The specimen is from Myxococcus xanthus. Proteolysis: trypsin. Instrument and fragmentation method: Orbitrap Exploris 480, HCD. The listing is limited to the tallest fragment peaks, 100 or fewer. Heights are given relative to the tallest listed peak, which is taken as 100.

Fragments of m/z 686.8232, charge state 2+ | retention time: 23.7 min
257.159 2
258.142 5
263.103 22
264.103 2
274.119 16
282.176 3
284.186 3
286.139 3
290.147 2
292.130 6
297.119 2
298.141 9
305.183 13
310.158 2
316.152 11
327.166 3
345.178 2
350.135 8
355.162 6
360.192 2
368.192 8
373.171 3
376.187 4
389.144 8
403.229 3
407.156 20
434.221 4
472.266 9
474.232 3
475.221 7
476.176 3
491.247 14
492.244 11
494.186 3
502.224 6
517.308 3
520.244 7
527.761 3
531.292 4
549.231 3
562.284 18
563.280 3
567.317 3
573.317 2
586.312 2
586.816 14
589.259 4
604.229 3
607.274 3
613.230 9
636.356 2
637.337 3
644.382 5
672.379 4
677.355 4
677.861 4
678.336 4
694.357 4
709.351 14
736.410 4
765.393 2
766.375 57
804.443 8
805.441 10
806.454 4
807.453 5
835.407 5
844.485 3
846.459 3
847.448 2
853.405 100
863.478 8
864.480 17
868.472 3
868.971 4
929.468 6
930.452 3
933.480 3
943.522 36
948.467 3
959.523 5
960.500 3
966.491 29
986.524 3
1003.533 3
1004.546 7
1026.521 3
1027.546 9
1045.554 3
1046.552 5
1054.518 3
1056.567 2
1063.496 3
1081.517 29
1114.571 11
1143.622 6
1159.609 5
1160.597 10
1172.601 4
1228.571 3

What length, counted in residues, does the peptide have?
Residue count: 14.

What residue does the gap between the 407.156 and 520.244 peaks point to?
They sit 113.088 apart, and that matches leucine or isoleucine (L/I) (residue mass 113.084).

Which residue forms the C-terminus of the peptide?
Lysine, symbol K.

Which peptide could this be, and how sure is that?
- GSFDLSGFAGESAK, 99%

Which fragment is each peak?
* 263.10 = FD internal
* 274.12 = b3-H2O
* 292.13 = b3
* 298.14 = DLS-H2O internal
* 305.18 = y3
* 316.15 = DLS internal
* 350.14 = SFD internal
* 373.17 = DLSG internal
* 376.19 = FDL internal
* 389.14 = b4-H2O
* 407.16 = b4
* 434.22 = y4
* 491.25 = y5
* 492.24 = a5
* 520.24 = b5
* 562.28 = y6
* 589.26 = b6-H2O
* 607.27 = b6
* 709.35 = y7
* 766.38 = y8
* 853.41 = y9
* 966.49 = y10
* 1081.52 = y11
Apparently also in the isolation window: VLNSDSILQIDR/2 at m/z 686.87, with y2 290.15, y3 403.23, y4 531.29, y7 844.49, y8 959.52, y9 1046.55, y10 1160.60